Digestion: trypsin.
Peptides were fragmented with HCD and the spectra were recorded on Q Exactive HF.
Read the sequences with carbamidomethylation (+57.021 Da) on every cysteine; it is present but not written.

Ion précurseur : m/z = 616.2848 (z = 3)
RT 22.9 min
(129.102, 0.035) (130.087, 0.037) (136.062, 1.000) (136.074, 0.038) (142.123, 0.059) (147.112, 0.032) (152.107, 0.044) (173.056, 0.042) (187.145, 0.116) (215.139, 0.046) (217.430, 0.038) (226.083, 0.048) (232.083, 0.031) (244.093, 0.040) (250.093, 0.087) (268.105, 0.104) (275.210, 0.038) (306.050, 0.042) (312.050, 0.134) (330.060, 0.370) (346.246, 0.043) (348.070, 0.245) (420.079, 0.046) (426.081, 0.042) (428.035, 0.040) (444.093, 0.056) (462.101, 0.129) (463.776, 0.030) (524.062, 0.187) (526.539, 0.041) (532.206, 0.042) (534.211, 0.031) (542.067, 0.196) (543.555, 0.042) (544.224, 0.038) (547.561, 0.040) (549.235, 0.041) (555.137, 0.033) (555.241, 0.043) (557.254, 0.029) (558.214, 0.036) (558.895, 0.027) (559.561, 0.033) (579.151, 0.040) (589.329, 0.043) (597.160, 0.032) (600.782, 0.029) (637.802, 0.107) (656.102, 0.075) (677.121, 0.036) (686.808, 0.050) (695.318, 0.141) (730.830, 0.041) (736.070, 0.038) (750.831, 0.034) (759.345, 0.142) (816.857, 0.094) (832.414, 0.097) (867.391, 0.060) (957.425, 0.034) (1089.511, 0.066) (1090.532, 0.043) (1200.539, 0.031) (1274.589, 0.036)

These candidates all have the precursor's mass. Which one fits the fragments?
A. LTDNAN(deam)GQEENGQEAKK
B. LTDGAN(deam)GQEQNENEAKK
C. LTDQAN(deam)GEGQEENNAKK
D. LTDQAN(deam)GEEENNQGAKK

Choose B, LTDGAN(deam)GQEQNENEAKK. Matching b and y ions: 7 for A, 14 for B, 9 for C and 8 for D.

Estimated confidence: very strong
Labelled peaks: {"y(1)-18": 129.102, "y(1)-17": 130.087, "y(1)": 147.112, "a(2)": 187.145, "b(2)": 215.139, "DGA internal": 244.093, "y(2)": 275.210, "y(3)": 346.246, "b(6)-18": 555.241, "y(5)": 589.329, "y(10)-17^2": 600.782, "y(11)^2": 637.802, "y(12)-17^2": 686.808, "y(12)^2": 695.318, "y(13)^2": 730.830, "y(14)-17^2": 750.831, "y(14)^2": 759.345, "y(15)^2": 816.857, "y(7)": 832.414, "y(16)^2": 867.391, "y(9)": 1089.511, "y(10)-17": 1200.539, "y(11)": 1274.589}